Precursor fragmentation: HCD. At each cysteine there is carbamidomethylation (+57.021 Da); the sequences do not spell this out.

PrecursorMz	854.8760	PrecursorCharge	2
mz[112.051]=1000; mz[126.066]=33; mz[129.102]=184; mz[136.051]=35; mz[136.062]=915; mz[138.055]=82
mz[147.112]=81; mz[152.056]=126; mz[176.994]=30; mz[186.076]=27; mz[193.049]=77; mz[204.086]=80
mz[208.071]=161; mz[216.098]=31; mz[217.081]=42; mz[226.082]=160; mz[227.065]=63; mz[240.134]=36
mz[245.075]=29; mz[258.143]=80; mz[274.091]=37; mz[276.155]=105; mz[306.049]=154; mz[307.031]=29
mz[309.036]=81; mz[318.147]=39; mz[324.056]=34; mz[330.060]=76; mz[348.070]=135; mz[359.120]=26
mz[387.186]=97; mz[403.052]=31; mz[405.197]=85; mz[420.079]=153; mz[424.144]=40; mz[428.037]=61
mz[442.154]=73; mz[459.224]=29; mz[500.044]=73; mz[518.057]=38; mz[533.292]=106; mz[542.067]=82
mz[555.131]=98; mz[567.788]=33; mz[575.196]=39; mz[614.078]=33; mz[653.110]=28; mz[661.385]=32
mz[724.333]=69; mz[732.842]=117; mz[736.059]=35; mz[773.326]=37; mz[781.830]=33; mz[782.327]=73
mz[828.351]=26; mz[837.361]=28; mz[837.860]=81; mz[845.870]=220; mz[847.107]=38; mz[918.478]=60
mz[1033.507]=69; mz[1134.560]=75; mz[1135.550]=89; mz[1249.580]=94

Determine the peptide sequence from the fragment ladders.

The precursor m/z of 854.8760 at charge 2+ translates to a neutral mass of 1707.737 Da.

With water plus a proton (19.018) as the starting point, the y ladder from the C-terminus reads:
y1 147.112: +128.094 = K
y2 276.155: +129.043 = E
y3 405.197: +129.042 = E
y4 533.292: +128.095 = K
y5 661.385: +128.093 = K
y7 918.478: +257.093 = tentatively C(+57.02) + P, or E + Q, order unknown
y8 1033.507: +115.029 = D
y9 1134.560: +101.053 = T
y10 1249.580: +115.020 = D
The whole peptide (MH+) lies 459.16 above the last y ion, matching residues not identified by this step

b ions in order from the N-terminus, measured from a proton (1.007):
b2 245.075: +244.068 = tentatively D + E, order unknown
b3 359.120: +114.045 = N
b5 575.196: +216.076 = tentatively D + T, or E + S, order unknown

Given the precursor mass, the b ion at 359.120 and the y ion at 1249.580 break bonds that are 101.05 apart: T

These steps get as far as <244.068>NTDTD<257.093>KKEEK, leaving the gaps open.

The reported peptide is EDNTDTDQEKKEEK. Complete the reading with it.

244.068 = ED (calculated 244.070)
257.093 = QE (calculated 257.101)
The peptide's calculated mass is 1707.744 Da.

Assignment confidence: very strong, 99%
Fragment assignments: 129.10 (y1-H2O) | 147.11 (y1) | 217.08 (a2) | 227.07 (b2-H2O) | 245.08 (b2) | 258.14 (y2-H2O) | 276.16 (y2) | 359.12 (b3) | 387.19 (y3-H2O) | 405.20 (y3) | 442.15 (b4-H2O) | 533.29 (y4) | 567.79 (y9(2+)) | 575.20 (b5) | 661.39 (y5) | 724.33 (y12-NH3(2+)) | 732.84 (y12(2+)) | 781.83 (b13(2+)) | 845.87 (prec-H2O(2+)) | 918.48 (y7) | 1033.51 (y8) | 1134.56 (y9) | 1249.58 (y10)